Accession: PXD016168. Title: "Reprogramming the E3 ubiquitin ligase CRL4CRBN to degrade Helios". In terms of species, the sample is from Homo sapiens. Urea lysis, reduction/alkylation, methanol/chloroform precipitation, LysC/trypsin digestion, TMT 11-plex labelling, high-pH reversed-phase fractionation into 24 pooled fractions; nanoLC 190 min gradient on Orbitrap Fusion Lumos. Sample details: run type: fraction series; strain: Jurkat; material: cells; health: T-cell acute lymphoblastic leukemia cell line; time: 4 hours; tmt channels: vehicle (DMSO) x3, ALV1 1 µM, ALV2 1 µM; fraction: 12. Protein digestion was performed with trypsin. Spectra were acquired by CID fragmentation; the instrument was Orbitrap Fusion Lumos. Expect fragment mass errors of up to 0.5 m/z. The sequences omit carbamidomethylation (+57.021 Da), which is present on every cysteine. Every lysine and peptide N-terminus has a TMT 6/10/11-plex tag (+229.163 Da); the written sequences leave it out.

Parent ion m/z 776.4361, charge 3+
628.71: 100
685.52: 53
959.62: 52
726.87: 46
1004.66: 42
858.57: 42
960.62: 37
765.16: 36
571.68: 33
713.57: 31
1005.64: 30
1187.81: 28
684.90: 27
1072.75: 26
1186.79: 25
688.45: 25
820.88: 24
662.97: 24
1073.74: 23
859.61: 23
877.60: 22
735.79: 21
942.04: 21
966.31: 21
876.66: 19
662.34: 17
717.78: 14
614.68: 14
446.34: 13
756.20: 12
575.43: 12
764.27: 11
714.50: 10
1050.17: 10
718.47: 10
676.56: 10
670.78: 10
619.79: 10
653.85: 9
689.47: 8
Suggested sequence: PATTLYQHNLTGILETAVR
Reliability: 0.99
Other possibilities: none
Modified residues: only the fixed ones
Calculated mass: 2326.2848 Da
Mass error: +0.7 ppm
Matched intensity: 66%
Bond coverage: 11 of 18
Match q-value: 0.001
From protein: Gamma-tubulin complex component 3 (TUBGCP3, Q96CW5)
Protein's organism: Homo sapiens
Observed mass: 2326.286 Da
Order not shown by the fragments: P1-L5, T16-R19
Ions assigned:
446.34  y4
575.43  y5
688.45  y6
858.57  y8
959.62  y9
1072.75  y10
1186.79  y11
726.87  y13++
713.57  b5
876.66  b6
1004.66  b7
571.68  b8++
628.71  b9++
684.90  b10++
735.79  b11++
764.27  b12++
820.88  b13++
689.47  y6 isotope
714.50  b5 isotope
859.61  y8 isotope
960.62  y9 isotope
1005.64  b7 isotope